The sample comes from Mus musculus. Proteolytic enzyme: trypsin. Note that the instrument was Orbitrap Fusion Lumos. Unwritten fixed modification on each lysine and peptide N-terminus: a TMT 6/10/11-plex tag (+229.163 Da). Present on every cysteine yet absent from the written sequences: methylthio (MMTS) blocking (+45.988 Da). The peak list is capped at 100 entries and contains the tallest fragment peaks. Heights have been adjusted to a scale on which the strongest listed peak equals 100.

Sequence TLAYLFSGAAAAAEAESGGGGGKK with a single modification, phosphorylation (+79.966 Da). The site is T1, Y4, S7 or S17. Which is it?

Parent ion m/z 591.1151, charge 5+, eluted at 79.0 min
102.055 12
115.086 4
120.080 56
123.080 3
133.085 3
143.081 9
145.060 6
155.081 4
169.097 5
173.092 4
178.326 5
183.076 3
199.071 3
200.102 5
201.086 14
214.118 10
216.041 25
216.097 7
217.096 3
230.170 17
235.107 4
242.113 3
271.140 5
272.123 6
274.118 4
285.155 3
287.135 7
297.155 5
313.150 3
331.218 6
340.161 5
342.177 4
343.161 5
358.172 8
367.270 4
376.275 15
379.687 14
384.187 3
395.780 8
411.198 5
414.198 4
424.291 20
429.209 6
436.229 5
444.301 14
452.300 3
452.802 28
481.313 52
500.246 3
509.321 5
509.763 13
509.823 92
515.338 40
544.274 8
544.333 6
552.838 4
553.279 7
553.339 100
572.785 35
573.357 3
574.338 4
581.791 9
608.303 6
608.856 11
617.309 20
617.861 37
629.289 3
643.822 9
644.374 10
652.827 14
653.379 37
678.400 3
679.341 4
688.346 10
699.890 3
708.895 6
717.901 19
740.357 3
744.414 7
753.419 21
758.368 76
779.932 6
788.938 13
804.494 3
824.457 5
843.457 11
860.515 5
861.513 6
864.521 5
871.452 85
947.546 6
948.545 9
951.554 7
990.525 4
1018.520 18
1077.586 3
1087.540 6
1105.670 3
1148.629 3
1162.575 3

The answer is Y4, corresponding to TLAY[+79.9663]LFSGAAAAAEAESGGGGGKK. Ion(s) b1 at 331.218, b2 at 444.301 and b3 at 515.338: match for Y4, no match for T1. The assignment to Y4 agrees with b4 at 758.368, b5 at 871.452 and b6 at 1018.520, while the assignment to S7 does not. Ion(s) y8^2 at 553.339, b4 at 758.368 and b5 at 871.452: match for Y4, no match for S17.

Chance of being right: 99%
Peak labels: [(102.055, "E immonium"), (115.086, "internal AA-CO"), (120.080, "F immonium"), (143.081, "internal AA"), (145.060, "internal SG"), (173.092, "internal AE-CO"), (183.076, "internal AE-H2O"), (200.102, "internal GAA"), (201.086, "internal AE"), (214.118, "internal AAA"), (216.041, "Y(ph) immonium"), (216.097, "internal SGA"), (217.096, "internal FS-H2O"), (230.170, "whole tag"), (235.107, "internal FS"), (271.140, "internal GAAA"), (272.123, "internal AAE"), (285.155, "internal AAAA"), (287.135, "internal SGAA"), (331.218, "b1"), (343.161, "internal AAAE"), (367.270, "y2^2"), (376.275, "y1"), (395.780, "y3^2"), (424.291, "y4^2"), (444.301, "b2"), (452.802, "y5^2"), (481.313, "y6^2"), (509.823, "y7^2"), (515.338, "b3"), (544.333, "y8-H2O^2"), (553.339, "y8^2"), (608.856, "y9-H2O^2"), (617.861, "y9^2"), (644.374, "y10-H2O^2"), (653.379, "y10^2"), (708.895, "y11-H2O^2"), (717.901, "y11^2"), (740.357, "b4-H2O"), (744.414, "y12-H2O^2"), (753.419, "y12^2"), (758.368, "b4"), (779.932, "y13-H2O^2"), (788.938, "y13^2"), (824.457, "y14^2"), (843.457, "a5"), (871.452, "b5"), (990.525, "a6"), (1018.520, "b6"), (1087.540, "b7-H2O"), (1105.670, "y8"), (1162.575, "b8")]